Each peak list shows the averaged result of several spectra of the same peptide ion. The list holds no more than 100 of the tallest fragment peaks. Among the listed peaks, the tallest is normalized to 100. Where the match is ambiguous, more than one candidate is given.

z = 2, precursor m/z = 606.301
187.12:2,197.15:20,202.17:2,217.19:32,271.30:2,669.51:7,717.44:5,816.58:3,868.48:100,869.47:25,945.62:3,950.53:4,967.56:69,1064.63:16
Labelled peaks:
* 868.48 = y_7
* 967.56 = y_8
* 1064.63 = y_9
* 217.19 = a_2
* 869.47 = y_7 iso1
Sequence: FPVDYEINSK (highly likely)
Formula: C56H82N12O18; Theoretical neutral mass: 1210.5870 Da; Cleavages seen: 3 of 9; Order taken from the database: D4-K10

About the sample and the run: Sample origin: Zea mays. Fragmentation by HCD. Fragment tolerance: 0.5 m/z.